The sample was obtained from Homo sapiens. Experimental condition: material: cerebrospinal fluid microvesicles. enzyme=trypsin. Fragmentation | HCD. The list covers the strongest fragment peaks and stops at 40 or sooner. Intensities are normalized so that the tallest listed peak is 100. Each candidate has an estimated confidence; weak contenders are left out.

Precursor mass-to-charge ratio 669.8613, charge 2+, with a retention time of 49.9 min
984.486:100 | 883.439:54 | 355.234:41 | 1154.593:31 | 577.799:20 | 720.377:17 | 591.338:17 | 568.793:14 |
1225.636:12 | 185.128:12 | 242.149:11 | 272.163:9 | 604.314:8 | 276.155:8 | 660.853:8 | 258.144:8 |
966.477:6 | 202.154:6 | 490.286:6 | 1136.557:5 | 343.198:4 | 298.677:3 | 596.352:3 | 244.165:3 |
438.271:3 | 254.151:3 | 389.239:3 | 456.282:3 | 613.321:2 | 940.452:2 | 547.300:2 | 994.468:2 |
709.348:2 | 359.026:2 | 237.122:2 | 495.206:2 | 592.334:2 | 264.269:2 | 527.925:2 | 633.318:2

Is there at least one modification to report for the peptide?
Reportable modification: yes; acetylation on K3.

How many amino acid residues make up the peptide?
Length: 11 residues.

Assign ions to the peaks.
y2 276.155, y3 389.239, y4 490.286, y5 591.338, y6 720.377, y7 883.439, y8 984.486, y9 1154.593, y9 2+ 577.799, y10 1225.636, y10 2+ 613.321, b2 185.128, b3 355.234, b4 456.282, y2-H2O 258.144, y8-H2O 966.477, y9-H2O 2+ 568.793, y10-H2O 2+ 604.314, b4-H2O 438.271, prec-H2O 2+ 660.853, int AK[Acetyl] 242.149, int AK[Acetyl]T 343.198, int TYET 495.206

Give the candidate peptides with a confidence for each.
1. LAK[Acetyl]TYETTLEK (prob. 0.99)

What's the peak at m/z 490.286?
The identity of the m/z 490.286 peak is y4: the last 4 residues (TLEK), charge 1+.